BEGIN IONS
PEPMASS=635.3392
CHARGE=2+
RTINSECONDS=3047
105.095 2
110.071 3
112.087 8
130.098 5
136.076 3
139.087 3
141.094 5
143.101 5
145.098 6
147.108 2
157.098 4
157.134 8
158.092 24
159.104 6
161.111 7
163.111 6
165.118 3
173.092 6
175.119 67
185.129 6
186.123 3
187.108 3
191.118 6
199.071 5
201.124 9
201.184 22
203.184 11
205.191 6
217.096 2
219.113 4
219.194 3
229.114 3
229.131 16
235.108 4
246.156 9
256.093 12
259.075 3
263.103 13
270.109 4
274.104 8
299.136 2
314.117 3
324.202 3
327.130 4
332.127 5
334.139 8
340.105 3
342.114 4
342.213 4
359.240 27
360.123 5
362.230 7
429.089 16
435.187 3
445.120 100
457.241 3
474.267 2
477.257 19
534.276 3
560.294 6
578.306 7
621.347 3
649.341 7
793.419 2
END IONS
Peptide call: [iTRAQ8plex]-GDTAFDLAR [0.99]
Modified residues: an iTRAQ 8-plex tag on the N-terminus
Chemical formula: C48[13C]7H88N15[15N]O18
Precursor mass error: -2.3 ppm
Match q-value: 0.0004
Neutral mass: 1268.664 Da
Peak labels: y1 175.119; y2 246.156; y3 359.240; y4 474.267; y5 621.347; y7 793.419; b1 362.230; b2 477.257; b3 578.306; b4 649.341; y1-NH3 158.092; y2-NH3 229.131; y3-NH3 342.213; y4-NH3 457.241; b3-H2O 560.294; int(AFD) 334.139; int(DTAF) 435.187; imm R-NH3 112.087

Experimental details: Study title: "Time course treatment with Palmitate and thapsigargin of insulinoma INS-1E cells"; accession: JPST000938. This sample is of Rattus rattus origin. Conditions of this sample: material: INS-1E insulinoma cells; strain: INS-1E. Protease used: trypsin. Acquisition: HCD on LTQ Orbitrap Velos.